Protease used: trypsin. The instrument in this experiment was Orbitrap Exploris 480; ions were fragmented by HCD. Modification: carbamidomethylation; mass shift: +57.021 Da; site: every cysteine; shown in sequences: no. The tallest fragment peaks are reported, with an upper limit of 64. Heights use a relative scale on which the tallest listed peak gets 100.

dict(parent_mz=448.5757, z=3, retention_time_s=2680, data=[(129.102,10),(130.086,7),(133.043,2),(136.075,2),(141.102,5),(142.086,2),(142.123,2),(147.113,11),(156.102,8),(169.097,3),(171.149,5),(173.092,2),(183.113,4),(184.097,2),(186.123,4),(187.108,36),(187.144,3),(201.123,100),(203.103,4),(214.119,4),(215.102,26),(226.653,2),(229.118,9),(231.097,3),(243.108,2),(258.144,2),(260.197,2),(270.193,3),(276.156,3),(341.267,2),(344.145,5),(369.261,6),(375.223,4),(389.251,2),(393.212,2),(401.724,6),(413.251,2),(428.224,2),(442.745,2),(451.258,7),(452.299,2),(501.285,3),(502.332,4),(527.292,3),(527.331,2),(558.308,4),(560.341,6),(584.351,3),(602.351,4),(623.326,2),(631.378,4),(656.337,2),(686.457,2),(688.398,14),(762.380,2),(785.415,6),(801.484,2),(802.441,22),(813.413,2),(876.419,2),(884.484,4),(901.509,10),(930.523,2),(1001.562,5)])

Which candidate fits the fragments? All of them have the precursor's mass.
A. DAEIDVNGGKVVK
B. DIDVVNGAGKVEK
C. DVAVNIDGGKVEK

DIDVVNGAGKVEK (B). Count of matched b and y ions: 1 for A, 13 for B and 5 for C.

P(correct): 99%
Ions assigned:
| m/z | ion |
|---|---|
| 129.102 | y1-H2O |
| 130.086 | y1-NH3 |
| 147.113 | y1 |
| 186.123 | internal-GK |
| 187.108 | internal-DV-CO |
| 201.123 | a2 |
| 214.119 | internal-VN |
| 215.102 | internal-DV |
| 229.118 | b2 |
| 243.108 | internal-NGA |
| 258.144 | y2-H2O |
| 276.156 | y2 |
| 344.145 | b3 |
| 375.223 | y3 |
| 393.212 | y8-NH3(2+) |
| 401.724 | y8(2+) |
| 442.745 | y9-NH3(2+) |
| 451.258 | y9(2+) |
| 558.308 | y11(2+) |
| 560.341 | y5 |
| 631.378 | y6 |
| 688.398 | y7 |
| 785.415 | y8-NH3 |
| 802.441 | y8 |
| 884.484 | y9-NH3 |
| 901.509 | y9 |